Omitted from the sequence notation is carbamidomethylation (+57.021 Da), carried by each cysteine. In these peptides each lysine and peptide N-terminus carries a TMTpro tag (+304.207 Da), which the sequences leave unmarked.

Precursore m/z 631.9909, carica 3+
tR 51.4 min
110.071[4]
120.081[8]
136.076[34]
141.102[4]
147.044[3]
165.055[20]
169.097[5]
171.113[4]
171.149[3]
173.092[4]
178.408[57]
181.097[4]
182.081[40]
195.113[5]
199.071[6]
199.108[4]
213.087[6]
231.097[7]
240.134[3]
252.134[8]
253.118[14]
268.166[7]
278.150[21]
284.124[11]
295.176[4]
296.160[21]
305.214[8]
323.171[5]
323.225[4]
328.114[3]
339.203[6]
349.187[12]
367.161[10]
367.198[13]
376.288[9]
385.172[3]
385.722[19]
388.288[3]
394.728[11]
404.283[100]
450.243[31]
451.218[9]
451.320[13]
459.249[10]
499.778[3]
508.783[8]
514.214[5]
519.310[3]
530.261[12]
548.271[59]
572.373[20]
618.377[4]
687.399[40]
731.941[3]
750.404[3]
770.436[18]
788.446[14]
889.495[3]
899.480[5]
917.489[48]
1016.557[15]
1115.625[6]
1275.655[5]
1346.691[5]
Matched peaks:
182.081 → y1
253.118 → y2
451.218 → y4
548.271 → y5
404.283 → b1
572.373 → b3
687.399 → b4
788.446 → b5
917.489 → b6
1016.557 → b7
1115.625 → b8
1275.655 → b9
1346.691 → b10
530.261 → y5-H2O
770.436 → b5-H2O
899.480 → b6-H2O
376.288 → a1
889.495 → a6
141.102 → int PA-CO
169.097 → int PA
171.113 → int PT-CO
173.092 → int TA
181.097 → int PT-H2O
195.113 → int PP
199.108 → int PT
213.087 → int TE-H2O
231.097 → int TE
278.150 → int PPT-H2O
284.124 → int PAD
296.160 → int PPT
367.198 → int APPT
385.172 → int PADT
514.214 → int PADTE
136.076 → immonium Y
305.214 → intact tag
Candidates:
1. VPADTEVVCAPPTAY (prob. 0.99)
Chemical formula: C78[13C]7H133N17[15N]2O27S | Theoretical neutral mass: 1892.9515 Da | Error: -0.3 ppm | Intensity explained: 68% | Bond coverage: 12 of 14 | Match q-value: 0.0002 | From protein: Triosephosphate isomerase (TPI1, P60174) | Protein positions: 34-48 | Taxon: Homo sapiens | Observed mass: 1892.951 Da

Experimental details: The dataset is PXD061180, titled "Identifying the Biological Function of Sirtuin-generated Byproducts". Species sampled: Homo sapiens. Sample conditions: strain: HCT116; material: cell lysate; extract: soluble fraction after 48-58 °C heat gradient; multiplexed treatments: water control, O-acetyl-ADP-ribose, ADP-ribose, nicotinamide, NAD, AMP (1 mM each). Digestion: trypsin. Instrument used: Orbitrap Fusion Lumos. Fragmentation used: HCD.